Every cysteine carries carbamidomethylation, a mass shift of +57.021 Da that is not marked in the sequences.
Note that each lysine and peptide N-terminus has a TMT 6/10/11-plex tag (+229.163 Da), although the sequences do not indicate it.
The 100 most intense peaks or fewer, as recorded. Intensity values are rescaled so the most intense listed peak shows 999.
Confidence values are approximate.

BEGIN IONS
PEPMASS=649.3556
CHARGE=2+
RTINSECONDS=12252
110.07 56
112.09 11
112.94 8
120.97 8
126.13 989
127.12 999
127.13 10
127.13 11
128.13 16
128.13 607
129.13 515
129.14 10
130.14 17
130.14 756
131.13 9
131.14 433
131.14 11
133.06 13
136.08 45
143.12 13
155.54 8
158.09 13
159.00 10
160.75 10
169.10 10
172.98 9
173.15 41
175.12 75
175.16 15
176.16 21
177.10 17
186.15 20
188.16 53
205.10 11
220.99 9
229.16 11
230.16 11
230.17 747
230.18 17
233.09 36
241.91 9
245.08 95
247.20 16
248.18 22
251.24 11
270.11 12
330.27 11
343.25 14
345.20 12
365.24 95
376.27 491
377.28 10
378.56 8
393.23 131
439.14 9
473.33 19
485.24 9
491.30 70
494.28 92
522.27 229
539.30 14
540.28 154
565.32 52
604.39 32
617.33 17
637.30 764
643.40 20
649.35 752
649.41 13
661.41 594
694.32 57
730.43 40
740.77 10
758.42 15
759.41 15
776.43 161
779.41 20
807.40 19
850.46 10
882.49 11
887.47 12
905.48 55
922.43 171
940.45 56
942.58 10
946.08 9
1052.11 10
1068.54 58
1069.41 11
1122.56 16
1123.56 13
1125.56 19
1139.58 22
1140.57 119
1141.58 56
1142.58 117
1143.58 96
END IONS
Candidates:
#1 YEN(+0.98)GLDK, probability 99%
Modified residues: deamidation on N3 | Intensity explained: 85% | Bond coverage: 6 of 6 | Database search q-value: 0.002 | Observed mass: 1296.697 Da | Order taken from the database: none
Assigned peaks: 126.13 (reporter), 127.12 (reporter), 127.13 (reporter), 127.13 (reporter), 128.13 (reporter), 128.13 (reporter), 129.13 (reporter), 129.14 (reporter), 130.14 (reporter), 130.14 (reporter), 131.13 (reporter), 131.14 (reporter), 131.14 (reporter), 136.08 (immonium Y), 230.17 (intact tag), 245.08 (int. EN(+0.98)), 365.24 (a1), 376.27 (y1), 377.28 (y1 isotope), 393.23 (b1), 491.30 (y2), 494.28 (a2), 522.27 (b2), 604.39 (y3), 637.30 (b3), 643.40 (y4-H2O), 649.35 (precursor^2+), 661.41 (y4), 694.32 (b4), 758.42 (y5-H2O), 759.41 (y5-NH3), 776.43 (y5), 779.41 (a5), 807.40 (b5), 887.47 (y6-H2O), 905.48 (y6), 922.43 (b6)

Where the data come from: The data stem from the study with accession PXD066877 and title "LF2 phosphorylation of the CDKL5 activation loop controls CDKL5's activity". The sample under study is from Chlamydomonas reinhardtii. Sample conditions: method: TMT 6-plex, Q Exactive Plus. Proteolysis was carried out with trypsin. The peptide ions were fragmented by HCD.